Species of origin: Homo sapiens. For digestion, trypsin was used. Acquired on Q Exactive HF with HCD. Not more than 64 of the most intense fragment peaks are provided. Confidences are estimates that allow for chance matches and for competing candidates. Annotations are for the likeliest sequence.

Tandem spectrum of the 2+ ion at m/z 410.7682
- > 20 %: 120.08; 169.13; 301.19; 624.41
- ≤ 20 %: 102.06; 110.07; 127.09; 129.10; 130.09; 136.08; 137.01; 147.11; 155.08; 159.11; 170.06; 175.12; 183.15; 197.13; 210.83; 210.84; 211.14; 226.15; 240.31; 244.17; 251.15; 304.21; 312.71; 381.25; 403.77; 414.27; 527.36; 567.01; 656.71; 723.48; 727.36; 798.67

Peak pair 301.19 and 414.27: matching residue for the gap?
Peak-to-peak difference 113.08; matches leucine or isoleucine (L/I), residue mass 113.08.

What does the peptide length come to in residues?
A total of 8 residues.

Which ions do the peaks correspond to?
{"y1": 147.11, "y2": 244.17, "y3": 301.19, "y4": 414.27, "y5": 527.36, "y6": 624.41, "y6 2+": 312.71, "y7": 723.48, "b2": 197.13, "y1-H2O": 129.10, "y1-NH3": 130.09, "y2-H2O": 226.15, "a2": 169.13, "internal-GP-CO": 127.09, "internal-GP": 155.08, "internal-PL-CO": 183.15, "internal-PL": 211.14, "internal-PLIG": 381.25}

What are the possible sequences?
PVPLIGPK (99%)

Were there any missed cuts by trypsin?
No.